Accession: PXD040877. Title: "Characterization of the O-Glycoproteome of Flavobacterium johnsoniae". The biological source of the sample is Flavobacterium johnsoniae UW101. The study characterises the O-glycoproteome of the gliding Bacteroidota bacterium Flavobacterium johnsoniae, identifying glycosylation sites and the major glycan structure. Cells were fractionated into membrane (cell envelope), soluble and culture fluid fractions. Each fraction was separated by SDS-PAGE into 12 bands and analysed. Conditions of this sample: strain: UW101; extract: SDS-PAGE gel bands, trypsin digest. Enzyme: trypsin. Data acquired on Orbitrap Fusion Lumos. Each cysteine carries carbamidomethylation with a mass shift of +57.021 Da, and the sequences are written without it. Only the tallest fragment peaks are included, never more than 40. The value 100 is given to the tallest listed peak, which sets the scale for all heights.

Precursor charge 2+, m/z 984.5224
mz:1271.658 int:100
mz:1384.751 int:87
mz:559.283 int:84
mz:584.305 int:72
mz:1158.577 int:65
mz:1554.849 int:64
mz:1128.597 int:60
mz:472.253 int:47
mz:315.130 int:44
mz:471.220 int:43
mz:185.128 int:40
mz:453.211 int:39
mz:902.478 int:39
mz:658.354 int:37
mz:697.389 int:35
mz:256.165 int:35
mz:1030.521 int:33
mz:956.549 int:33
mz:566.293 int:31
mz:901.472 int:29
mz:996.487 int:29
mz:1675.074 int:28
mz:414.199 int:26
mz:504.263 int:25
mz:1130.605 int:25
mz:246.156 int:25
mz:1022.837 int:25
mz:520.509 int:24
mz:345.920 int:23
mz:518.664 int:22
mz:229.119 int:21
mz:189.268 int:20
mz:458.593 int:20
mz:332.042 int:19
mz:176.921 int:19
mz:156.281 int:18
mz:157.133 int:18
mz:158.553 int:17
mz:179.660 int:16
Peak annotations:
246.156 → y2
472.253 → y4
559.283 → y5
658.354 → y6
901.472 → y9
1030.521 → y10
1158.577 → y11
1271.658 → y12
1384.751 → y13
1554.849 → y15
315.130 → b4
414.199 → b5
471.220 → b6
584.305 → b7
697.389 → b8
453.211 → b6-H2O
566.293 → b7-H2O
Peptide matches:
1) [Acetyl]-ASGGVGLIIQEATAVSPEAR	80%
Measured neutral mass: 1967.030 Da